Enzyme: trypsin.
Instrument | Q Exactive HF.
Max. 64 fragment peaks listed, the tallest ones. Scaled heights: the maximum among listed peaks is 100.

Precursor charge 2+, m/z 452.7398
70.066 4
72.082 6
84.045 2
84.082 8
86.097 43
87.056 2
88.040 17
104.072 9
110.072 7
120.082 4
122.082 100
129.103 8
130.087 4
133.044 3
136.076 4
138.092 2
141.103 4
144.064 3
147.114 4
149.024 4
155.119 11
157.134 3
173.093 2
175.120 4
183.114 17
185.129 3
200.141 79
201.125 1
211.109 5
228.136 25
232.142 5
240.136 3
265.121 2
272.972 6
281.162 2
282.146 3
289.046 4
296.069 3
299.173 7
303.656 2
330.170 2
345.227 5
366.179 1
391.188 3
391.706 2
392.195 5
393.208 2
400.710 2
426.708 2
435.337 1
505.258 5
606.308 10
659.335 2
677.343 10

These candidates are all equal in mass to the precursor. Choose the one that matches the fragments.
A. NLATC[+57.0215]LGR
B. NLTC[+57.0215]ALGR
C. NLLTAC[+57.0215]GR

The answer is A.

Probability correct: 0.99
Fragment matches: 86.097 = L/I immonium; 87.056 = a1; 133.044 = C(cam) immonium; 157.134 = internal-LA-CO; 173.093 = internal-AT; 175.120 = y1; 185.129 = internal-LA; 200.141 = a2; 211.109 = b2-NH3; 228.136 = b2; 232.142 = y2; 281.162 = b3-H2O; 282.146 = b3-NH3; 299.173 = b3; 303.656 = y5^2; 330.170 = y6-H2O^2; 345.227 = y3; 505.258 = y4; 606.308 = y5; 659.335 = y6-H2O; 677.343 = y6